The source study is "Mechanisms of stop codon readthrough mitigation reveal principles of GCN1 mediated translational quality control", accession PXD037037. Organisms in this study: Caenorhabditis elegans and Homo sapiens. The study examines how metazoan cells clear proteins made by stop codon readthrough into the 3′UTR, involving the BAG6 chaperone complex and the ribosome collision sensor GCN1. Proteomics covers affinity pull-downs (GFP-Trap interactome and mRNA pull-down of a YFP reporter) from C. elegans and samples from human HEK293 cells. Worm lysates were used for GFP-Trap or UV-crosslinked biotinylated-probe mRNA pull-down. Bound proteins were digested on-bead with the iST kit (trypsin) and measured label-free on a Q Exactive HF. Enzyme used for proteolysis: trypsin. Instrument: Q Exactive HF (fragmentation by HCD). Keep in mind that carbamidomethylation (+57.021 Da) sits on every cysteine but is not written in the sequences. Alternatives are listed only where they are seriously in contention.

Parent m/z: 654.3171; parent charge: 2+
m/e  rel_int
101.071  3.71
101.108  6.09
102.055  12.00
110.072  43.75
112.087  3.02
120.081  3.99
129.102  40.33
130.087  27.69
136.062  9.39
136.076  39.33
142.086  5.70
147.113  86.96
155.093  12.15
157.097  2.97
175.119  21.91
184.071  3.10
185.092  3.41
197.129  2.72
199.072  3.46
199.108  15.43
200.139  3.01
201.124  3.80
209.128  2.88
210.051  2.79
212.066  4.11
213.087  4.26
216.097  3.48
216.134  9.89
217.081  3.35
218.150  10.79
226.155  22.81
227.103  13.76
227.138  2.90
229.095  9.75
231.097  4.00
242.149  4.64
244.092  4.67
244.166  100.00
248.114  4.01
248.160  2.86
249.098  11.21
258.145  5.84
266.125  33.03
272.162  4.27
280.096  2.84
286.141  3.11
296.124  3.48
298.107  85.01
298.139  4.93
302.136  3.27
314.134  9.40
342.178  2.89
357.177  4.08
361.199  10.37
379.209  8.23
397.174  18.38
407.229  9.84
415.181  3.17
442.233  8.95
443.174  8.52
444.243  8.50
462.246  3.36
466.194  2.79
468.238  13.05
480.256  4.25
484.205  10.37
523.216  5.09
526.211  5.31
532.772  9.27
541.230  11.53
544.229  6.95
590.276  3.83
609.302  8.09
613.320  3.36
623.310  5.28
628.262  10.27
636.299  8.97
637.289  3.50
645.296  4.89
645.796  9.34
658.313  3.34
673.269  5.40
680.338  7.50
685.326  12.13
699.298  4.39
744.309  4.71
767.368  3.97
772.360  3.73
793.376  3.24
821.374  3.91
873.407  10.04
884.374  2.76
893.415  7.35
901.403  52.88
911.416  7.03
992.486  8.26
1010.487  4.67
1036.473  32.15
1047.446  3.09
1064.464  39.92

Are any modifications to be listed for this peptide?
No reportable modification.

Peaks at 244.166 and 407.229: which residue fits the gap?
The observed gap, 163.063, agrees with the residue mass of tyrosine (Y), 163.063.

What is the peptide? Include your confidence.
NEIRGDSEYPK
Confidence: very high
Also possible: none

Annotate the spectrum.
101.108 [immonium K] | 102.055 [immonium E] | 112.087 [immonium R-NH3] | 129.102 [y1-H2O] | 130.087 [y1-NH3] | 136.076 [immonium Y] | 147.113 [y1] | 216.097 [a2] | 226.155 [y2-H2O] | 227.138 [y2-NH3] | 244.092 [b2] | 244.166 [y2] | 357.177 [b3] | 407.229 [y3] | 532.772 [y9++] | 623.310 [y5] | 645.796 [p-NH3++] | 685.326 [b6] | 772.360 [b7] | 873.407 [a8] | 884.374 [b8-NH3] | 901.403 [b8] | 1036.473 [a9] | 1047.446 [b9-NH3] | 1064.464 [b9]